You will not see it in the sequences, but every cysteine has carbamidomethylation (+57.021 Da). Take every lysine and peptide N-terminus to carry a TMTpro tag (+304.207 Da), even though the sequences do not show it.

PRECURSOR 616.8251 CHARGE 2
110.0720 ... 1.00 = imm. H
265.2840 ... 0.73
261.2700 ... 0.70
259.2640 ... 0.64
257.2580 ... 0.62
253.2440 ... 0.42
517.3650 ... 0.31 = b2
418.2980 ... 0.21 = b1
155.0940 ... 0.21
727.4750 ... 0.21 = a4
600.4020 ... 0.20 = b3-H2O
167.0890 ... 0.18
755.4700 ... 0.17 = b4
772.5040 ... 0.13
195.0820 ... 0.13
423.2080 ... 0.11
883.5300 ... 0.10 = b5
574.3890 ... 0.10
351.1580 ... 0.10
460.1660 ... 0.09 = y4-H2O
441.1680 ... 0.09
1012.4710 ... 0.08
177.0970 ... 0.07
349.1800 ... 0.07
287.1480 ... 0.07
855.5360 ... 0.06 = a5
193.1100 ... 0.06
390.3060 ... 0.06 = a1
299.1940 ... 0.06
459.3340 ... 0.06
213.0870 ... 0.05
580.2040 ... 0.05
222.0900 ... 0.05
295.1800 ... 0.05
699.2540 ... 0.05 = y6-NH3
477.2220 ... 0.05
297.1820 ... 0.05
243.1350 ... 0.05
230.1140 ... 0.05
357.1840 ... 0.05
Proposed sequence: LVTHQESD
Confidence: highly likely, 95%
PTMs: only the fixed ones | Monoisotopic mass: 1231.6369 Da | Precursor mass error: -1.0 ppm | Intensity explained: 33% | Backbone bonds with an ion: 4 of 7 | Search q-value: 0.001 | Species: Cricetulus griseus | Neutral mass: 1231.636 Da | Cleavage: one end was not made by the enzyme

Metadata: The sample comes from Cricetulus griseus. Sample conditions: run type: fraction series; strain: CHO-K1 GS; material: cells; extract: tryptic peptides, high pH reversed-phase fraction; fraction: fraction 1. The peptides result from digestion with trypsin. Measured on timsTOF Pro.